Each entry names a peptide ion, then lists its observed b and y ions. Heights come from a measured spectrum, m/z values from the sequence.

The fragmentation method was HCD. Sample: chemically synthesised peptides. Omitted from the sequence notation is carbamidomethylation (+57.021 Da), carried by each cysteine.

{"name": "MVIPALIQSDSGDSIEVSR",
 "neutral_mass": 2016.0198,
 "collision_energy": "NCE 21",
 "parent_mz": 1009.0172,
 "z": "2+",
 "msms": [[175.119,1,"y1"],[231.116,8,"b2"],[262.151,3,"y2"],[344.200,4,"b3"],[361.219,2,"y3"],[441.253,1,"b4"],[490.262,3,"y4"],[512.290,3,"b5"],[603.346,1,"y5"],[625.374,7,"b6"],[690.378,1,"y6"],[738.458,5,"b7"],[805.405,1,"y7"],[837.421,100,"y16++"],[862.427,2,"y8"],[866.517,3,"b8"],[893.963,19,"y17++"],[949.458,2,"y9"],[953.549,1,"b9"],[1064.485,3,"y10"],[1068.576,1,"b10"],[1151.517,6,"y11"],[1155.608,1,"b11"],[1279.576,10,"y12"],[1327.656,1,"b13"],[1392.660,8,"y13"],[1505.744,3,"y14"],[1527.772,1,"b15"],[1576.781,1,"y15"],[1656.815,1,"b16"],[1673.834,13,"y16"],[1755.883,1,"b17"],[1786.918,1,"y17"],[1842.915,1,"b18"]]}

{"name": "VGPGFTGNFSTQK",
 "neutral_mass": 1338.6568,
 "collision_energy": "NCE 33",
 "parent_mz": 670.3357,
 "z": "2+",
 "msms": [[147.113,18,"y1"],[157.097,7,"b2"],[254.150,2,"b3"],[275.171,11,"y2"],[311.171,7,"b4"],[376.219,18,"y3"],[441.719,1,"y8++"],[458.240,6,"b5"],[463.251,25,"y4"],[515.254,3,"y9++"],[559.287,1,"b6"],[592.291,100,"y11++"],[610.320,16,"y5"],[620.801,27,"y12++"],[724.362,10,"y6"],[781.384,55,"y7"],[882.432,88,"y8"],[1029.500,28,"y9"],[1086.521,52,"y10"],[1183.574,7,"y11"],[1240.596,6,"y12"]]}

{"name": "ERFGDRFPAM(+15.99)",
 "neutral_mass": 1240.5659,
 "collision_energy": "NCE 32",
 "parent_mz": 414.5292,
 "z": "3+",
 "msms": [[166.053,63,"y1"],[237.090,5,"y2"],[286.151,6,"b2"],[381.188,100,"b6++"],[454.722,71,"b7++"],[490.241,3,"b4"],[503.249,26,"b8++"],[538.767,31,"b9++"],[605.268,21,"b5"]]}

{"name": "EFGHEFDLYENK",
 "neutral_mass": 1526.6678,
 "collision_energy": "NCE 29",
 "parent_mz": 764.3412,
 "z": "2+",
 "msms": [[147.113,32,"y1"],[261.156,100,"y2"],[277.118,5,"b2"],[390.198,30,"y3"],[471.199,33,"b4"],[553.262,31,"y4"],[569.746,2,"b9++"],[597.775,50,"y9++"],[600.241,31,"b5"],[626.286,49,"y10++"],[666.346,33,"y5"],[699.820,25,"y11++"],[747.310,21,"b6"],[781.373,21,"y6"],[862.337,34,"b7"],[928.441,44,"y7"],[975.421,39,"b8"],[1057.484,49,"y8"],[1138.484,27,"b9"],[1194.543,7,"y9"],[1251.564,18,"y10"],[1267.527,19,"b10"],[1381.570,8,"b11"]]}

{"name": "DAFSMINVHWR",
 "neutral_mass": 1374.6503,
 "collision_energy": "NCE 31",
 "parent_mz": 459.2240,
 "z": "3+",
 "msms": [[175.119,28,"y1"],[187.071,36,"b2"],[334.140,5,"b3"],[356.188,23,"y5++"],[361.198,32,"y2"],[412.730,30,"y6++"],[478.250,32,"y7++"],[498.257,54,"y3"],[521.766,43,"y8++"],[595.300,7,"y9++"],[597.326,31,"y4"],[711.369,100,"y5"],[824.453,57,"y6"],[955.493,6,"y7"]]}

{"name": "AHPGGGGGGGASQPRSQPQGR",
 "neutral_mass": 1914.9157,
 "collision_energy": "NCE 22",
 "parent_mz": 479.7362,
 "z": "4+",
 "msms": [[209.103,13,"b2"],[229.130,4,"y4++"],[267.625,3,"b7++"],[296.135,12,"b8++"],[324.646,16,"b9++"],[353.157,16,"b10++"],[380.867,11,"y10+++"],[388.675,18,"b11++"],[404.546,6,"y11+++"],[423.553,7,"y12+++"],[432.191,11,"b12++"],[442.560,13,"y13+++"],[457.252,7,"y4"],[461.568,5,"y14+++"],[463.252,100,"y8++"],[477.220,5,"b6"],[480.575,4,"y15+++"],[496.221,4,"b13++"],[527.281,23,"y9++"],[534.242,9,"b7"],[569.947,28,"y19+++"],[570.797,85,"y10++"],[591.263,17,"b8"],[606.316,25,"y11++"],[634.826,30,"y12++"],[648.285,8,"b9"],[663.337,15,"y13++"],[691.848,6,"y14++"],[705.306,24,"b10"],[776.343,11,"b11"]]}

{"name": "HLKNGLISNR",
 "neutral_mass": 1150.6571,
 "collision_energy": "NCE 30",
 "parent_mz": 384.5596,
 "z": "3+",
 "msms": [[175.119,44,"y1"],[251.150,20,"b2"],[289.162,61,"y2"],[376.194,100,"y3"],[489.278,97,"y4"],[489.280,97,"b9++"],[550.310,6,"b5"],[602.362,5,"y5"],[659.383,8,"y6"],[663.394,5,"b6"],[773.426,5,"y7"]]}

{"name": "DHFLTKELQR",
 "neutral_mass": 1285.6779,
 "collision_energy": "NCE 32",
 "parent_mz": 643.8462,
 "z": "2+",
 "msms": [[175.119,11,"y1"],[253.093,100,"b2"],[303.178,3,"y2"],[337.203,1,"y5++"],[387.727,1,"y6++"],[400.162,55,"b3"],[416.262,10,"y3"],[444.269,1,"y7++"],[513.246,9,"b4"],[517.803,12,"y8++"],[545.304,11,"y4"],[586.333,35,"y9++"],[614.293,3,"b5"],[673.399,17,"y5"],[742.388,1,"b6"],[774.447,46,"y6"],[871.431,1,"b7"],[887.531,54,"y7"],[984.515,1,"b8"],[1034.599,55,"y8"],[1112.573,1,"b9"]]}

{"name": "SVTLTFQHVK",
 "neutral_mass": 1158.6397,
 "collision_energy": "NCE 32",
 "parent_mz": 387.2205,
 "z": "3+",
 "msms": [[147.113,23,"y1"],[187.108,46,"b2"],[192.124,1,"y3++"],[246.181,17,"y2"],[288.155,5,"b3"],[329.687,4,"y5++"],[380.211,16,"y6++"],[383.240,49,"y3"],[436.753,5,"y7++"],[511.299,20,"y4"],[658.367,38,"y5"],[759.415,100,"y6"],[872.499,6,"y7"]]}

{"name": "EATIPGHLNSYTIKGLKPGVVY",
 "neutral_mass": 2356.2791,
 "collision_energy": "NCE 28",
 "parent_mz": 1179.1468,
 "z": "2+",
 "msms": [[201.087,2,"b2"],[281.150,1,"y2"],[302.135,25,"b3"],[415.219,4,"b4"],[534.292,43,"y5"],[662.387,11,"y6"],[706.352,6,"b7"],[819.436,5,"b8"],[832.493,18,"y8"],[848.457,2,"b16++"],[895.004,6,"y16++"],[933.479,2,"b9"],[960.588,8,"y9"],[961.031,1,"b18++"],[972.041,100,"y18++"],[1028.583,4,"y19++"],[1039.076,8,"b20++"],[1073.672,3,"y10"],[1079.107,3,"y20++"],[1088.610,11,"b21++"],[1114.625,1,"y21++"],[1174.719,4,"y11"],[1183.574,2,"b11"],[1284.622,2,"b12"],[1337.783,2,"y12"],[1397.706,2,"b13"],[1424.815,2,"y13"],[1525.801,3,"b14"],[1538.858,5,"y14"],[1651.942,4,"y15"],[1695.906,3,"b16"],[1824.001,5,"b17"],[1943.075,6,"y18"]]}

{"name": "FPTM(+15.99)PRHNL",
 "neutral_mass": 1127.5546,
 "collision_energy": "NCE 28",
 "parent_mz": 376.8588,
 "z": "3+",
 "msms": [[132.102,7,"y1"],[245.128,3,"b2"],[246.145,7,"y2"],[318.682,4,"y5++"],[383.204,4,"y3"],[392.200,9,"y6++"],[442.216,3,"b7++"],[442.724,33,"y7++"],[491.250,100,"y8++"],[499.237,2,"b8++"],[539.305,1,"y4"],[636.358,57,"y5"],[746.365,1,"b6"],[783.393,17,"y6"],[884.441,17,"y7"]]}